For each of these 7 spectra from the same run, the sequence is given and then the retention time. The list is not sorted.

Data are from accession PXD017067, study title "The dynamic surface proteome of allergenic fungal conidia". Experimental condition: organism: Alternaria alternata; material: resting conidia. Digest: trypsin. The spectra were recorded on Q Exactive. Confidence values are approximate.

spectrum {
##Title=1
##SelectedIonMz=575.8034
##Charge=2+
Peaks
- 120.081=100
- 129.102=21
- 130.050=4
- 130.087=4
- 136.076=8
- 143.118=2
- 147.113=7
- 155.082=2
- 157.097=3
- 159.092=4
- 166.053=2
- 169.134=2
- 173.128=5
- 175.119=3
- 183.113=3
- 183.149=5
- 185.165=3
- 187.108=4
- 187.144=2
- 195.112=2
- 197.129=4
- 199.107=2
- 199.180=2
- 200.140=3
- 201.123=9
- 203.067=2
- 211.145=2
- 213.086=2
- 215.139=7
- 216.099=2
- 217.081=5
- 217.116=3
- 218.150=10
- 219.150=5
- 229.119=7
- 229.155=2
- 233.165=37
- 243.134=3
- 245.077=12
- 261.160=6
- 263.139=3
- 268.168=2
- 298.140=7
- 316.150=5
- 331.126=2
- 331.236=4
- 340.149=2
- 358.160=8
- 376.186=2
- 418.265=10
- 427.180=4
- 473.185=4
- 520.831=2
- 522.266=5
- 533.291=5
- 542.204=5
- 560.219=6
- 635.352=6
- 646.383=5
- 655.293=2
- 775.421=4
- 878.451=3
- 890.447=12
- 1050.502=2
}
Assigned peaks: y1 = 147.113, y2 = 218.150, y3 = 331.236, y4 = 418.265, y5 = 533.291, y6 = 646.383, y7 = 775.421, y8 = 890.447, b2 = 261.160, b3 = 376.186, y1-H2O = 129.102, y1-NH3 = 130.087, y2-H2O = 200.140, y2-NH3 = 201.123, a2 = 233.165, int. DS = 203.067, int. EL-CO = 215.139, int. DE-CO = 217.081, int. LD = 229.119, int. EL = 243.134, int. DE = 245.077, int. LDS-H2O = 298.140, int. LDS = 316.150, int. LDE-H2O = 340.149, int. LDE = 358.160, int. DELD = 473.185, imm(F) = 120.081
Peptide matches: {"FLDELDSIAK": "99%"}
Retention time: 40.6 min

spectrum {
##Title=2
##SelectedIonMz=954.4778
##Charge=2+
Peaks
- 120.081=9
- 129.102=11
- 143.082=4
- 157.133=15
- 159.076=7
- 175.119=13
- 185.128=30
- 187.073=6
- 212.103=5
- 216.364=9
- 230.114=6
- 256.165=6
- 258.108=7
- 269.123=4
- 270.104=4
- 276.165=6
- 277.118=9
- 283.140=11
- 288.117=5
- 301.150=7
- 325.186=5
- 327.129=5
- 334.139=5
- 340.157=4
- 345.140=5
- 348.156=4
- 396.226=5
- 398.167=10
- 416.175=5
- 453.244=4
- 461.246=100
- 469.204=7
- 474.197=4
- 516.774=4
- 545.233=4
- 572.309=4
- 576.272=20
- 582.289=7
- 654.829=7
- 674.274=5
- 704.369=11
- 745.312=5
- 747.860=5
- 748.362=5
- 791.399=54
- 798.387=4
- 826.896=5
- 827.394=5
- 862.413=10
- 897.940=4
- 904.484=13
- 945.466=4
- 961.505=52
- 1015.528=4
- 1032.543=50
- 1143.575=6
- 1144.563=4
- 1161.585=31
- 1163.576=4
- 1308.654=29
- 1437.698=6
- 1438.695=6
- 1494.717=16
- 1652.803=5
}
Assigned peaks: y1 = 175.119, y2 = 276.165, y4 = 461.246, y5 = 576.272, y6 = 704.369, y7 = 791.399, y8 = 904.484, y9 = 961.505, y10 = 1032.543, y10^2 = 516.774, y11 = 1161.585, y12 = 1308.654, y12^2 = 654.829, y13 = 1437.698, y14 = 1494.717, y14^2 = 747.860, y15^2 = 798.387, y16^2 = 826.896, y17^2 = 862.413, y18^2 = 897.940, b2 = 185.128, b3 = 256.165, y11-H2O = 1143.575, y11-NH3 = 1144.563, b5-H2O = 396.226, b6-H2O = 453.244, b7-H2O = 582.289, a2 = 157.133, p-H2O^2 = 945.466, int. AA = 143.082, int. GT = 159.076, int. GE = 187.073, int. QT-H2O = 212.103, int. QT = 230.114, int. EAG = 258.108, int. EF = 277.118, int. TGE = 288.117, int. KDG = 301.150, int. GEF = 334.139, int. GTGE = 345.140, int. FEA = 348.156, imm(F) = 120.081, y14^2 iso1 = 748.362, y16^2 iso1 = 827.394, y13 iso1 = 1438.695
Peptide matches: {"IAAGTGEFEAGISKDGQTR": "99%"}
Retention time: 22.8 min

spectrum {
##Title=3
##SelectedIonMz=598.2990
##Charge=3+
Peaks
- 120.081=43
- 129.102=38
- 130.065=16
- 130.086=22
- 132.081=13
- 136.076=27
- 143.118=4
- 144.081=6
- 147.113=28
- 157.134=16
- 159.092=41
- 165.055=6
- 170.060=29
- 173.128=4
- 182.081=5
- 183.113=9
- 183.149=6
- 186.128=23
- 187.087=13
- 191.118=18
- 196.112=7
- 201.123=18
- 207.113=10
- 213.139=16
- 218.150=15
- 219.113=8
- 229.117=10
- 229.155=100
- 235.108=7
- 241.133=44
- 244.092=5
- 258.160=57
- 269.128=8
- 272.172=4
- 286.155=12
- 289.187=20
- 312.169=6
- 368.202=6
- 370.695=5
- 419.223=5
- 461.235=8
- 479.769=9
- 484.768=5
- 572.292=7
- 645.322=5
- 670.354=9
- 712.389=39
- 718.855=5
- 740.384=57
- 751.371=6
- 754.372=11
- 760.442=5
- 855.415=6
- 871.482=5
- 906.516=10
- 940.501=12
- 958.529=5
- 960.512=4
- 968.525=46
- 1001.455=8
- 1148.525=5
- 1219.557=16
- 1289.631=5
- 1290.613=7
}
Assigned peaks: y1 = 147.113, y2 = 218.150, y3 = 289.187, y5 = 461.235, y9 = 958.529, y9^2 = 479.769, y12 = 1289.631, y12^2 = 645.322, y13^2 = 718.855, y14^2 = 754.372, b2 = 286.155, y1-H2O = 129.102, y1-NH3 = 130.086, y2-NH3 = 201.123, a2 = 258.160, int. GDA = 244.092, imm(F) = 120.081, imm(W) = 159.092
Peptide matches: {"WVAFTDDERLVGDAAK": "99%"}
Retention time: 36.7 min

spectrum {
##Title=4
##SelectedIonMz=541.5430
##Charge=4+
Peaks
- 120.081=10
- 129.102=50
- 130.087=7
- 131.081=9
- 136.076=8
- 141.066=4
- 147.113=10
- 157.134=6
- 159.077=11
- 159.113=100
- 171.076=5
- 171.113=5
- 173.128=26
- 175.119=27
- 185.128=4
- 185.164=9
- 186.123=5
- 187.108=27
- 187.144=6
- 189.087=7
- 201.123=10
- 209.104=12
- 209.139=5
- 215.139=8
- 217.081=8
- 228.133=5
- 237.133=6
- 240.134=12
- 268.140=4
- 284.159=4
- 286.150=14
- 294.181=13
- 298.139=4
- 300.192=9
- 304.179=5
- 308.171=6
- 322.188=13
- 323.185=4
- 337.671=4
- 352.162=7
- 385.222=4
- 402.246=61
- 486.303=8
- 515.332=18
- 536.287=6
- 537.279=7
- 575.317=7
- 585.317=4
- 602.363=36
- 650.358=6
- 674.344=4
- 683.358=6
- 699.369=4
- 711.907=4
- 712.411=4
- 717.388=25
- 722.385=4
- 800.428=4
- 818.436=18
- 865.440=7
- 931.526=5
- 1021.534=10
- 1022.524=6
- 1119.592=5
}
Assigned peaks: y1 = 175.119, y3 = 402.246, y4 = 515.332, y5 = 602.363, y6 = 717.388, y7 = 818.436, y8 = 931.526, y10 = 1119.592, b2 = 187.108, b3 = 300.192, b6^2 = 304.179, b7 = 722.385, y2-NH3 = 286.150, y3-NH3 = 385.222, y7-H2O = 800.428, a2 = 159.113, int. IA-CO = 157.134, int. ST-H2O = 171.076, int. SL-CO = 173.128, int. IA = 185.128, int. GK = 186.123, int. TL-CO = 187.144, int. ST = 189.087, int. SL = 201.123, int. AH = 209.104, int. HV-CO = 209.139, int. TL = 215.139, int. TD = 217.081, int. VQ = 228.133, int. HV = 237.133, int. AHV = 308.171, int. IAH = 322.188, int. HGK = 323.185, int. HVD = 352.162
Peptide matches: {"SVIAHVDHGKSTLTDSLVQR": "99%"}
Retention time: 22.3 min

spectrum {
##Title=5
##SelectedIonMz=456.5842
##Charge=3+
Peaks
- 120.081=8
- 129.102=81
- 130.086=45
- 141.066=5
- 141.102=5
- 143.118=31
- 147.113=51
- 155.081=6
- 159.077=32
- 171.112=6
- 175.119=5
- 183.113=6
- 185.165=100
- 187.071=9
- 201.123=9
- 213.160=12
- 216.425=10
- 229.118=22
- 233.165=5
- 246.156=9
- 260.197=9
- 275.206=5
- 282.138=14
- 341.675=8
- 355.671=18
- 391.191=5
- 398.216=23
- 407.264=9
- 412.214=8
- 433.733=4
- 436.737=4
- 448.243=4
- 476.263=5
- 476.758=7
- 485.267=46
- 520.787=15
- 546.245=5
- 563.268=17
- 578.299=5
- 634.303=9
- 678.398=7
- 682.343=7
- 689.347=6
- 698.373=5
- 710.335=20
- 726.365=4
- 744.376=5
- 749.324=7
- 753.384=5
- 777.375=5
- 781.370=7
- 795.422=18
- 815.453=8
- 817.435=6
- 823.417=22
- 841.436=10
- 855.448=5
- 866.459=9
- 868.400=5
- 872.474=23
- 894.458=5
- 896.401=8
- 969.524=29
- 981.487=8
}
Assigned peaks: y1 = 147.113, y2 = 260.197, y3 = 407.264, y5 = 678.398, y6 = 815.453, y7 = 872.474, y7^2 = 436.737, y8 = 969.524, y8^2 = 485.267, y9^2 = 520.787, y10^2 = 578.299, b2 = 213.160, y1-H2O = 129.102, y1-NH3 = 130.086, y7-NH3 = 855.448, y8-H2O^2 = 476.263, y8-NH3^2 = 476.758, a2 = 185.165, int. PG = 155.081, int. DA-CO = 159.077, int. DA = 187.071, int. ID-CO = 201.123, int. ID = 229.118, int. PGHR = 448.243, int. PGHRD = 563.268, int. PGHRDF = 710.335, imm(F) = 120.081
Peptide matches: {"VIDAPGHRDFIK": "99%"}
Retention time: 18.4 min

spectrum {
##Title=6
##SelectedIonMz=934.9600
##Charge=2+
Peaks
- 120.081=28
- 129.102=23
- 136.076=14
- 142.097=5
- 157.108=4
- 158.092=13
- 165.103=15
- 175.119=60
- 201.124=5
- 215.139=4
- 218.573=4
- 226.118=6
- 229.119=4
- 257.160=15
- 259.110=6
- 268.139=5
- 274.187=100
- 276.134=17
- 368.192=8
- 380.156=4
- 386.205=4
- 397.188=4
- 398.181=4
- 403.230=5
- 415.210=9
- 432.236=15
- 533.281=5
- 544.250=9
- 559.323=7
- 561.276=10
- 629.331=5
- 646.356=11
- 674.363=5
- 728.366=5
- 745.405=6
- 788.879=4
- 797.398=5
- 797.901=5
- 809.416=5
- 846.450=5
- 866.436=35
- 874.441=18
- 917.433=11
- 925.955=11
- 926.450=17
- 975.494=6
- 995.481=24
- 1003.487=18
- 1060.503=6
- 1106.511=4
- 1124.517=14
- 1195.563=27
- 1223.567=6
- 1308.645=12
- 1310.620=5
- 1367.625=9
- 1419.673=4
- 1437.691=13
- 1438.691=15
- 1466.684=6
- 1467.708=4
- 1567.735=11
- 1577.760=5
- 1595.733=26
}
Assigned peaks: y1 = 175.119, y2 = 274.187, y3 = 403.230, y5 = 559.323, y6 = 646.356, y7 = 809.416, y8 = 866.436, y9 = 995.481, y10 = 1124.517, y11 = 1195.563, y12 = 1308.645, y13 = 1437.691, y14^2 = 797.398, b2 = 276.134, b3 = 432.236, b4 = 561.276, b5 = 674.363, b6 = 745.405, b7 = 874.441, b8 = 1003.487, b9 = 1060.503, b10 = 1223.567, b12 = 1367.625, b13 = 1466.684, b14 = 1595.733, y1-H2O = 157.108, y1-NH3 = 158.092, y2-NH3 = 257.160, y3-NH3 = 386.205, y6-NH3 = 629.331, y10-H2O = 1106.511, y13-H2O = 1419.673, y14-NH3^2 = 788.879, b2-NH3 = 259.110, b3-NH3 = 415.210, b4-NH3 = 544.250, b6-NH3 = 728.366, a4 = 533.281, a7 = 846.450, a8 = 975.494, a13 = 1438.691, a14 = 1567.735, p-H2O^2 = 925.955, p-NH3^2 = 926.450, int. VE-CO = 201.124, int. VE = 229.119, imm(F) = 120.081, imm(Y) = 136.076, y14^2 iso1 = 797.901
Peptide matches: {"FQRELAEEGYSGVEVR": "99%"}
Retention time: 25.6 min

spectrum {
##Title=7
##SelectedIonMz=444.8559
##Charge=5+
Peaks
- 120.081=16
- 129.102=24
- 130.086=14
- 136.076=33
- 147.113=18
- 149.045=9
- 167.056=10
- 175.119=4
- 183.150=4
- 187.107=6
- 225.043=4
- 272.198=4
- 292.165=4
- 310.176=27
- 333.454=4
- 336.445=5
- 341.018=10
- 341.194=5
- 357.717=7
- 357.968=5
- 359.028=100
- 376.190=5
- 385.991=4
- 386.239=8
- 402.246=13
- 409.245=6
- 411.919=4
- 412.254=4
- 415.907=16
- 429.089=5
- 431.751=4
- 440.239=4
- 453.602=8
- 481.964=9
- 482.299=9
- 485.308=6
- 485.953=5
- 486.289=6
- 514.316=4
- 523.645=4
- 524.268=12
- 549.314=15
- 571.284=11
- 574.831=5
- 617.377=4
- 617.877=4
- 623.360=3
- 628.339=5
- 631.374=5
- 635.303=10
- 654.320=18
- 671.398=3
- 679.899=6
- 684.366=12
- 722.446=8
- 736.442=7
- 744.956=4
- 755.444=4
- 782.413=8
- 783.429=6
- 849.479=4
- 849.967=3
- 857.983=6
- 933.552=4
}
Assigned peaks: y1 = 147.113, y2 = 310.176, y3 = 409.245, y4 = 524.268, y11^2 = 671.398, b7^2 = 376.190, b8^2 = 440.239, b11^2 = 623.360, b11^3 = 415.907, b12^2 = 679.899, b12^3 = 453.602, b13^3 = 485.953, b14^3 = 523.645, y1-H2O = 129.102, y1-NH3 = 130.086, y2-H2O = 292.165, y5-NH3 = 635.303, int. PSR = 341.194, int. PSRPTD = 654.320, imm(Y) = 136.076, b13^3 iso1 = 486.289
Peptide matches: {"PPSRPTDKPLRLPLQDVYK": "99%"}
Retention time: 27.2 min